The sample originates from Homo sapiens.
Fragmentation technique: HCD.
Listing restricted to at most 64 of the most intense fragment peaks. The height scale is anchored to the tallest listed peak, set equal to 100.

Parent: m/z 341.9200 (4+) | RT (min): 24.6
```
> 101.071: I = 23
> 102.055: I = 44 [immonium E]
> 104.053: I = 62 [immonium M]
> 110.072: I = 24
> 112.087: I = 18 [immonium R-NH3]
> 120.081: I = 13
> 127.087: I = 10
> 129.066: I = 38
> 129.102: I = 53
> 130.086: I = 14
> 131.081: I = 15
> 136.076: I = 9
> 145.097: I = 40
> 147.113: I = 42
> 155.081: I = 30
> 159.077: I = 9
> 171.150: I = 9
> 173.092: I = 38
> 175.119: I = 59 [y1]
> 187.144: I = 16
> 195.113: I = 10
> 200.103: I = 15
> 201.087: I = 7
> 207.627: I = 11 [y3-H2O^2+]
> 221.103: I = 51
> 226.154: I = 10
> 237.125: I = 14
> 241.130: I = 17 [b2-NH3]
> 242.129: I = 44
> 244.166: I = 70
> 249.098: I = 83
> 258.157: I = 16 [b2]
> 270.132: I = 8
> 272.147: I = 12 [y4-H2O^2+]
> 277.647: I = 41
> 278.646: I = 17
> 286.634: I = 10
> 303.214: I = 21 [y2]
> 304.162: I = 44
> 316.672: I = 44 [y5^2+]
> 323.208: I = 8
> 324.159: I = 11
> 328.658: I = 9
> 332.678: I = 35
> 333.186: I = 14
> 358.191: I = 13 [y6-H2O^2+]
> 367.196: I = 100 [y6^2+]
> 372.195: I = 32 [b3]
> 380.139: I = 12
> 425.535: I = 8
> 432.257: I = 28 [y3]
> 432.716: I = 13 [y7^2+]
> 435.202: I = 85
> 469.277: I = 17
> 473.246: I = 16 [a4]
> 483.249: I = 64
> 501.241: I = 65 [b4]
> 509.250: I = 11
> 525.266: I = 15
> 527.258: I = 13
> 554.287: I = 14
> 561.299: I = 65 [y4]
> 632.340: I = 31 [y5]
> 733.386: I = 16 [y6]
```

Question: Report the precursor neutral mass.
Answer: Multiplying (m/z − 1.00728) by 4 gives a neutral mass of 1363.651 Da.

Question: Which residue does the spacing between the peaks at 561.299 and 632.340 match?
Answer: A difference of 71.041 is observed; it matches alanine (A), residue mass 71.037.

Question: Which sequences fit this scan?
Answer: TRNEMTAEEKR
Assignment confidence: 99%
Could also be: n/a

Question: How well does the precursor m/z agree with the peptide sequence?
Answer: The calculated m/z comes out at 341.9201, for an error of -0.4 ppm.

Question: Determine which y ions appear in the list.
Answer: y1, y2, y3, y4, y5, y6 and y7.

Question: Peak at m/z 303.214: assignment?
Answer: The identity of the m/z 303.214 peak is y2: the last 2 residues (KR), charge 1+.

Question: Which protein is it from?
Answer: FACT complex subunit SPT16 (SUPT16H, Q9Y5B9), residues 464 to 474.